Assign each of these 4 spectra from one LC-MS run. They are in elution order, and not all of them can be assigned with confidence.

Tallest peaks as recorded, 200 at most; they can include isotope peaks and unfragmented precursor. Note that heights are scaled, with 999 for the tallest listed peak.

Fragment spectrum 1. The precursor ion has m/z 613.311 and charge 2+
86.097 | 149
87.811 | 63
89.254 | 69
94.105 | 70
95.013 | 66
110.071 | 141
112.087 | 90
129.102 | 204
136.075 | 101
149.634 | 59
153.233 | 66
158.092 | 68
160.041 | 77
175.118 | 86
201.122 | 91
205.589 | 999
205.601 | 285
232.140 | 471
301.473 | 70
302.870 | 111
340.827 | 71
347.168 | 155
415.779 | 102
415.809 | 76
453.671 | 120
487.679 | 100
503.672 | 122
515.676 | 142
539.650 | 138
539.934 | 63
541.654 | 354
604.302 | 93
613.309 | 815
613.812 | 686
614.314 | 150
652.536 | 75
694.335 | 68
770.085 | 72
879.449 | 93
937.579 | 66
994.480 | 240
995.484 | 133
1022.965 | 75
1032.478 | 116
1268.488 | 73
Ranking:
  LSEVVGSGKDGR + a sodium ion in place of a proton (+21.982 Da) (site open): 0.40
What each peak is: y(1) at 175.118, y(2) at 232.140, y(3) at 347.168, b(2) at 201.122, b(7) at 694.335, b(9) at 879.449, b(10) at 994.480, y(1)-NH3 at 158.092, precursor-H2O^2 at 604.302, precursor^2 at 613.309, Imm-L/I at 86.097, Imm-R-NH3 at 112.087, precursor^2 13C at 613.812, precursor^2 13C2 at 614.314, b(10) 13C at 995.484

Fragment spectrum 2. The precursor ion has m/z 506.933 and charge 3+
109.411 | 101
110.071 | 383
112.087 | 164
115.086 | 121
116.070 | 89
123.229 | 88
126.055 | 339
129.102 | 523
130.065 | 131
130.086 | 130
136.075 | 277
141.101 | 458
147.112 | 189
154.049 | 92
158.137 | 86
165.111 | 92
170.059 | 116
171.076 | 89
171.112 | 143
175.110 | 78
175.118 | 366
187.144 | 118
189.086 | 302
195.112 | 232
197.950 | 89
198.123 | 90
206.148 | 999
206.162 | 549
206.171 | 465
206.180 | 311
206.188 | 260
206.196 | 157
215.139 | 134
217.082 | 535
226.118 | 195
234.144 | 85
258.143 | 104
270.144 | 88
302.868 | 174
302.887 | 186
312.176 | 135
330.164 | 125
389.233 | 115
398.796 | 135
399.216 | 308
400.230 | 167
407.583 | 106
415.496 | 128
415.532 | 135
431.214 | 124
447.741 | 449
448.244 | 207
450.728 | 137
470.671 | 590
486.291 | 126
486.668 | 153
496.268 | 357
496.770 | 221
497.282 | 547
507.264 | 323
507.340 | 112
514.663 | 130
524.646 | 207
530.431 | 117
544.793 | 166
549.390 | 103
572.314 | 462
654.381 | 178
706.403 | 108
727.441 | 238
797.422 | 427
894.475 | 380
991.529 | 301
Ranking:
  SEITPPPPQPK[Carbamidomethyl]DR: 0.70
What each peak is: y(1) at 175.118, y(4) at 572.314, y(6) at 797.422, y(6)^2 at 399.216, y(7) at 894.475, y(7)^2 at 447.741, y(8) at 991.529, y(8)^2 at 496.268, y(9)^2 at 544.793, b(2) at 217.082, b(3) at 330.164, b(4) at 431.214, a(2) at 189.086, Imm-R-NH3 at 112.087, y(7)^2 13C at 448.244, y(8)^2 13C at 496.770

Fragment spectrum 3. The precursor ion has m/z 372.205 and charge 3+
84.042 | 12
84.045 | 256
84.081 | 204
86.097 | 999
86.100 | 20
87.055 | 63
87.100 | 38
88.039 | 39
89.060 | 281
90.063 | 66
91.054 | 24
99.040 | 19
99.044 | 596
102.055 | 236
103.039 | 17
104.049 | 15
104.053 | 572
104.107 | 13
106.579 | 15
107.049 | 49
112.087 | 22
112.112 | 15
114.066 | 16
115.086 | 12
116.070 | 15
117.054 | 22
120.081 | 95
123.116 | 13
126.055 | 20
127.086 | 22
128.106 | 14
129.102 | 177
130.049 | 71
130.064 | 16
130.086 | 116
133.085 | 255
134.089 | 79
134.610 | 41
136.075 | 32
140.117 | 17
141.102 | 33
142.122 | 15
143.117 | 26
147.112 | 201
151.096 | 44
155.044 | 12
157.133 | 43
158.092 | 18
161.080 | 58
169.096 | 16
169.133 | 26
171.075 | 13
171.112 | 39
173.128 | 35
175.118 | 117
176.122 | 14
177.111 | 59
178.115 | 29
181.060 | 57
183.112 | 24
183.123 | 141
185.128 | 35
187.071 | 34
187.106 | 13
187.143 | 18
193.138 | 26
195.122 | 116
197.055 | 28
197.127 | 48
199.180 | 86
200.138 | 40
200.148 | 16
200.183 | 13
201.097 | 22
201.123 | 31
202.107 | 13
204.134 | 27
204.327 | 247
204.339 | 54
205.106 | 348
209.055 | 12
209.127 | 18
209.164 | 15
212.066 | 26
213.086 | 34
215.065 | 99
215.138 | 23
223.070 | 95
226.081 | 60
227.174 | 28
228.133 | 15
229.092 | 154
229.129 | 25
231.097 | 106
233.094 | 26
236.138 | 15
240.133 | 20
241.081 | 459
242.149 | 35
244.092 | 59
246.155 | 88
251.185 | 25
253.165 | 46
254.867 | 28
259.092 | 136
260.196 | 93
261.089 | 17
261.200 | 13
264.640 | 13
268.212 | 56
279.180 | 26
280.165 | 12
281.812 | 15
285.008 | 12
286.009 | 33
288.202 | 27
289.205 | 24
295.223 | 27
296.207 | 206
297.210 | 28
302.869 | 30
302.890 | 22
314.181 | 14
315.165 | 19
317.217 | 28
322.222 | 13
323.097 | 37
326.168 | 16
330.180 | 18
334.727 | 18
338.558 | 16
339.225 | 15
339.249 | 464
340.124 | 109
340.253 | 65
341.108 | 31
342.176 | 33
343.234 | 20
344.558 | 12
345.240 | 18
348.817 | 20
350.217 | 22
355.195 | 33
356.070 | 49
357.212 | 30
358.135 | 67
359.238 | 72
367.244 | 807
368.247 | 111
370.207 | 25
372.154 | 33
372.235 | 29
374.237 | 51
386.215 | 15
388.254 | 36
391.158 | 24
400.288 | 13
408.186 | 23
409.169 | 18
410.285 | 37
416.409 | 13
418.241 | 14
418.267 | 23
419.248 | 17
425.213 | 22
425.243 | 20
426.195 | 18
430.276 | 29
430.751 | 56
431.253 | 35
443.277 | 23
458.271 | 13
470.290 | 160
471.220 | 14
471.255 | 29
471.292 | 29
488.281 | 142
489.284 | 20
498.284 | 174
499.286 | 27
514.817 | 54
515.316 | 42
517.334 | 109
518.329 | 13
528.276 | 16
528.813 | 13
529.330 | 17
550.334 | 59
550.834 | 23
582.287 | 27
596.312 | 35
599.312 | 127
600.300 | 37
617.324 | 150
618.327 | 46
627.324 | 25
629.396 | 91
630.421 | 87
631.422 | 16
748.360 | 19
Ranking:
  [Delta:H(2)C(2)]-RLAMENNIK: 0.85
Mods: an acetaldehyde adduct on the N-terminus | Bond coverage: 8 of 8 | From protein: Lipoamide acyltransferase component of branched-chain alpha-keto acid dehydrogenase complex, mitochondrial (Dbt, P53395) | Organism: Mus musculus
What each peak is: y(1) at 147.112, y(2) at 260.196, y(3) at 374.237, y(4) at 488.281, y(5) at 617.324, y(6) at 748.360, b(1) at 183.123, b(2) at 296.207, b(3) at 367.244, b(4) at 498.284, b(5) at 627.324, y(1)-H2O at 129.102, y(1)-NH3 at 130.086, y(3)-NH3 at 357.212, y(4)-NH3 at 471.255, y(5)-H2O at 599.312, y(5)-NH3 at 600.300, b(2)-NH3 at 279.180, b(3)-NH3 at 350.217, b(3)-H2O^2 at 175.118, a(2) at 268.212, a(3) at 339.249, a(4) at 470.290, internal-LA-CO at 157.133, internal-LA at 185.128, internal-NI-CO at 200.138, internal-NN-CO at 201.097, internal-EN-H2O at 226.081, internal-NI at 228.133, internal-NN at 229.092, internal-ME-CO at 233.094, internal-EN at 244.092, internal-ME at 261.089, internal-ENN-H2O at 340.124, internal-NNI at 342.176, internal-ENN at 358.135, internal-ENNI at 471.220, Imm-E-H2O at 84.045, Imm-K-NH3 at 84.081, Imm-L/I at 86.097, Imm-N at 87.055, Imm-E at 102.055, Imm-M at 104.053, Imm-R-NH3 at 112.087, Imm-L/I 13C at 87.100, y(2) 13C at 261.200, b(2) 13C at 297.210, a(3) 13C at 340.253, b(3) 13C at 368.247, a(4) 13C at 471.292, y(4) 13C at 489.284, b(4) 13C at 499.286, y(5) 13C at 618.327

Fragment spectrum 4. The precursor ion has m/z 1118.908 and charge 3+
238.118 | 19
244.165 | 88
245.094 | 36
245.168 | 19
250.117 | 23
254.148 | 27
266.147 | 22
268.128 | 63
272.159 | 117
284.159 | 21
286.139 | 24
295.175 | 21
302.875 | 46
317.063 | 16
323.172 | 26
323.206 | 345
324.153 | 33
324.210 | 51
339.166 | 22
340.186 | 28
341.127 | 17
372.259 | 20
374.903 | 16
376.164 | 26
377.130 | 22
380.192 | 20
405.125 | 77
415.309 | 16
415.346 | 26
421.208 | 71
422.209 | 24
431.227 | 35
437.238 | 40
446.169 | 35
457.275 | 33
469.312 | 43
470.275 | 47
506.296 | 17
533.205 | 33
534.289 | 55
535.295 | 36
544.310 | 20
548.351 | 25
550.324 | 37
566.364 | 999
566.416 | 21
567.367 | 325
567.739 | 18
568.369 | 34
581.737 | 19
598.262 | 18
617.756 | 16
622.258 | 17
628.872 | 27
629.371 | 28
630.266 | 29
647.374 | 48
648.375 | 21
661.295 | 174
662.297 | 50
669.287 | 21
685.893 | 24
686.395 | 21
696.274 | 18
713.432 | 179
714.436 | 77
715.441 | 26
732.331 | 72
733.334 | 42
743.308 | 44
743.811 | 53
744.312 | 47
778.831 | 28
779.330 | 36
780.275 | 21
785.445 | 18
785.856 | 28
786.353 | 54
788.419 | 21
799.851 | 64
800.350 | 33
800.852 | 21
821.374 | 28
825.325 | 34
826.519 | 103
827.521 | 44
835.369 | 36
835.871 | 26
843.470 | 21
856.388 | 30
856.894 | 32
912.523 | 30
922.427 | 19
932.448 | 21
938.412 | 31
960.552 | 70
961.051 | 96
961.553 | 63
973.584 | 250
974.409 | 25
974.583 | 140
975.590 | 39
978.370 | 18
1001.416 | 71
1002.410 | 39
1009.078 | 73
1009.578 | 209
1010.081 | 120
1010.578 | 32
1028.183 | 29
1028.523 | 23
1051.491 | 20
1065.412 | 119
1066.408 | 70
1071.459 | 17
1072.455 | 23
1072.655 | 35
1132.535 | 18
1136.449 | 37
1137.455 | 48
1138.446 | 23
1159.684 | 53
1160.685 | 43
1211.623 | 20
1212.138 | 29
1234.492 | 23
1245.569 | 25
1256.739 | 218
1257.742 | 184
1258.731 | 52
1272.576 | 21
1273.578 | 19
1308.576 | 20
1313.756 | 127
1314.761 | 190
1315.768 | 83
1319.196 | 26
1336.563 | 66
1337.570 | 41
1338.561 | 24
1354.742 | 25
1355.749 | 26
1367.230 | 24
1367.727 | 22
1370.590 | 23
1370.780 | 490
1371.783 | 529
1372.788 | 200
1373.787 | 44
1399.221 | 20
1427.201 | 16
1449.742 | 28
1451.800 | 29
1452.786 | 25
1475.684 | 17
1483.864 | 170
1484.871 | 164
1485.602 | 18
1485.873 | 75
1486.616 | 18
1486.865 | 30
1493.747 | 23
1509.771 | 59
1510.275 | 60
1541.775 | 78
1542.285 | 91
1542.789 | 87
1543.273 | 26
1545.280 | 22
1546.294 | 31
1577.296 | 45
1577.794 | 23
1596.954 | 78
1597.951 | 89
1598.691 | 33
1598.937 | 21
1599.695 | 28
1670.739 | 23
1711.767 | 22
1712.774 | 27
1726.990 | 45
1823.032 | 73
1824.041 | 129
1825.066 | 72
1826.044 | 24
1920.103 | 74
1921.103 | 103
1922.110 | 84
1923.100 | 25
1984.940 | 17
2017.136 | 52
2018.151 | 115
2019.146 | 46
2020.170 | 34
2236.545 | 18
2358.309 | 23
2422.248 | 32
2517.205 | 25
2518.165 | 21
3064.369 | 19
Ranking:
  YDKLTVPDDMAANC[Carbamidomethyl]IYLNIPSKGHVLLHR via the M+1 peak: 0.55
What each peak is: y(11) at 1256.739, y(11)^2 at 628.872, y(12) at 1370.780, y(12)^2 at 685.893, y(13) at 1483.864, y(11)^2 13C at 629.371, y(12)^2 13C at 686.395, y(11) 13C at 1257.742, y(12) 13C at 1371.783, y(12) 13C2 at 1372.788, y(12) 13C3 at 1373.787, y(13) 13C at 1484.871, y(13) 13C2 at 1485.873, y(13) 13C3 at 1486.865

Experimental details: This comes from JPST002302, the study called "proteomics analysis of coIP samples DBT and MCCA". Sample species: Mus musculus. Conditions of this sample: treatment: anti-DBT antibody pull-down. The enzyme used for digestion was trypsin. Fragmentation: HCD; instrument: Q Exactive.